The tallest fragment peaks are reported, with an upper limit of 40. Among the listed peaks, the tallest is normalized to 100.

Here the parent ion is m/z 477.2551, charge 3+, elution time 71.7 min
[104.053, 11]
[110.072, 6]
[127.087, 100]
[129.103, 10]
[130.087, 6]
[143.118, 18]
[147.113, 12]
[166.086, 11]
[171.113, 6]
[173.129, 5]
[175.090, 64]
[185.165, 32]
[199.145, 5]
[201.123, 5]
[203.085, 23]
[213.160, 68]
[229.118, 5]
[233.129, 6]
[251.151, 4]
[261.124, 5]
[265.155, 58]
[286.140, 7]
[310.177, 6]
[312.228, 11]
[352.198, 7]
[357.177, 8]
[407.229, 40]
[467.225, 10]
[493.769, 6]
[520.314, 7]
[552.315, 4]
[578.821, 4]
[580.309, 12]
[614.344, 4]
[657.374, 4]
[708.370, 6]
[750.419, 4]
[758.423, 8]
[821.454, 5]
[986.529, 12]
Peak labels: 104.053 -> immonium M; 110.072 -> immonium H; 129.103 -> y_1-H2O; 130.087 -> y_1-NH3; 147.113 -> y_1; 175.090 -> a_2; 203.085 -> b_2; 286.140 -> internal GID; 310.177 -> y_2; 352.198 -> internal LTH; 357.177 -> internal AGID; 407.229 -> y_3; 467.225 -> internal DLTH; 493.769 -> y_8^2; 520.314 -> y_4; 578.821 -> y_10^2; 614.344 -> y_11^2; 657.374 -> y_5; 758.423 -> y_6; 986.529 -> y_8
Hits:
* AMAGIDLTHIPYK - confident
Chemical formula: C65H104N16O18S | Theoretical neutral mass: 1428.7435 Da | Error: -0.0 ppm | Share of listed intensity explained: 41% | Protein match: Uncharacterized protein UPF0065 (Pden_4401, A1BAC1) | Order not fixed by the main ion series: A1-M2, G4-I5, D6-L7

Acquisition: The sample was obtained from Paracoccus denitrificans PD1222. Recorded for this sample: strain: PD1222; material: cells; time: mid-exponential phase; extract: SDS lysate, tryptic peptides (SP3). Enzyme used for proteolysis: trypsin. The mass spectrometer was Q Exactive.